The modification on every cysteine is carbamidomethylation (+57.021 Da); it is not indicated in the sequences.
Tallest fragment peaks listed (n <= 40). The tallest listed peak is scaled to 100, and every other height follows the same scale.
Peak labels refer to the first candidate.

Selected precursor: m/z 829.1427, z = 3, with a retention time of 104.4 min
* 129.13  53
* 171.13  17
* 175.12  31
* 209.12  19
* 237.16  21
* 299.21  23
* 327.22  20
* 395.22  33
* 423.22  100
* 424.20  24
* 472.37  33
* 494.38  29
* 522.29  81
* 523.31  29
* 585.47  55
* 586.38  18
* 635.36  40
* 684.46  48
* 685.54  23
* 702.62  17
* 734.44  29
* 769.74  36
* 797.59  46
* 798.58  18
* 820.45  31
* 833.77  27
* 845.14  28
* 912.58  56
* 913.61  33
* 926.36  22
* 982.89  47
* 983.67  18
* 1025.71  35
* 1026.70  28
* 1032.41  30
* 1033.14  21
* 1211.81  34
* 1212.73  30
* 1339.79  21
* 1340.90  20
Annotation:
| m/z | ion |
|---|---|
| 175.12 | y1 +R |
| 472.37 | y4 +AIL |
| 237.16 | y4 2+ |
| 585.47 | y5 +L |
| 684.46 | y6 +V |
| 797.59 | y7 +L |
| 912.58 | y8 +D |
| 1025.71 | y9 +L |
| 1211.81 | y11 +GE |
| 1339.79 | y13 +GA |
| 769.74 | y15 2+ +PT |
| 833.77 | y16 2+ +K |
| 926.36 | y18 2+ +GQ |
| 982.89 | y19 2+ +L |
| 1032.41 | y20 2+ +V |
| 734.44 | y21 3+ +H |
| 423.22 | b4 |
| 522.29 | b5 +V |
| 635.36 | b6 +L |
| 820.45 | b8 +GQ |
| 845.14 | b17 2+ |
| 395.22 | a4 |
| 494.38 | a5 |
| 424.20 | b4 M+1 |
| 586.38 | y5 M+1 |
| 685.54 | y6 M+1 |
| 798.58 | y7 M+1 |
| 913.61 | y8 M+1 |
| 1026.70 | y9 M+1 |
| 1212.73 | y11 M+1 |
| 1340.90 | y13 M+1 |
Ranked matches:
1) DGLHVLGQKPTGAGELDLVLAILR	0.99
Elemental formula: C111H189N31O33
Monoisotopic mass: 2484.4064 Da
Precursor error: -0.1 ppm
Intensity explained: 84%
Bond coverage: 15 of 23
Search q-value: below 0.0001
Order taken from the database: D1-L3, G7-Q8, P10-T11, G12-A13, G14-E15, A21-L23

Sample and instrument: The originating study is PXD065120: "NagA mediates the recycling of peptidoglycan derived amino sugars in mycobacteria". The biological source of the sample is Mycolicibacterium smegmatis. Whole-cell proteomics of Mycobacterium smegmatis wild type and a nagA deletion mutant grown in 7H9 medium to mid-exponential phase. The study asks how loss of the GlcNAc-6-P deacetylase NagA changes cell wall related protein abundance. Sample details: material: whole cells; medium: Middlebrook 7H9; time: mid-exponential phase (OD600 0.8); genotype: wild type. Digest: trypsin. MS instrument: Orbitrap Fusion. Fragments were measured at unit resolution, so match them within 0.5 m/z.